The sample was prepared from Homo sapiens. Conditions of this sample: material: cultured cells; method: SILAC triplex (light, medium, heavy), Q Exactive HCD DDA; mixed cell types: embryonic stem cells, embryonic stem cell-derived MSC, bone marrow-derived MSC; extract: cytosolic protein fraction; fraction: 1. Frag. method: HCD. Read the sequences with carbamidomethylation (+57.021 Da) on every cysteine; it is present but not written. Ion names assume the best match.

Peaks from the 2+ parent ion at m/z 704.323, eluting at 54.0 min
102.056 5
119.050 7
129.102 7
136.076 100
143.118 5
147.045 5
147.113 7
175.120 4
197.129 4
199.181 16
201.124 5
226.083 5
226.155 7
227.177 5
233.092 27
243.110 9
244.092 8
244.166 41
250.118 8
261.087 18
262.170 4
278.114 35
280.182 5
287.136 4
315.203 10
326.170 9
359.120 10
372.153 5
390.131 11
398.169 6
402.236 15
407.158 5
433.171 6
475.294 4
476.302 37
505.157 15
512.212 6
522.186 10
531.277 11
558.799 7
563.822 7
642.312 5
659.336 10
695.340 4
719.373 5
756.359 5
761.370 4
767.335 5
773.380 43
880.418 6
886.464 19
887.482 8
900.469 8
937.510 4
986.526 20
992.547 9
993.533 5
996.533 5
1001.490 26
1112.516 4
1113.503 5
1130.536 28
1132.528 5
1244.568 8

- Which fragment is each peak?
  147.113 [y1], 244.166 [y2], 315.203 [y3], 402.236 [y4], 531.277 [y5], 659.336 [y6], 773.380 [y7], 886.464 [y8], 1001.490 [y9], 1130.536 [y10], 1244.568 [y11], 278.114 [b2], 407.158 [b3], 522.186 [b4], 129.102 [y1-H2O], 226.155 [y2-H2O], 642.312 [y6-NH3], 756.359 [y7-NH3], 1112.516 [y10-H2O], 1113.503 [y10-NH3], 261.087 [b2-NH3], 390.131 [b3-NH3], 505.157 [b4-NH3], 250.118 [a2], 226.083 [internal NE-H2O], 243.110 [internal NQ], 244.092 [internal NE], 359.120 [internal NED], 372.153 [internal NQE], 102.056 [E immonium], 136.076 [Y immonium]

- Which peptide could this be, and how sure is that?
  YNEDINQESAPK - very high

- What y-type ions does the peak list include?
  y1, y2, y3, y4, y5, y6, y7, y8, y9, y10 and y11.

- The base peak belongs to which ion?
  m/z 136.076, ion Y immonium, the immonium ion of tyrosine.

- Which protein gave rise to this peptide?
  DNA replication licensing factor MCM6 (MCM6, Q14566), residues 699 to 710.

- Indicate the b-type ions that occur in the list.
  b2, b3 and b4.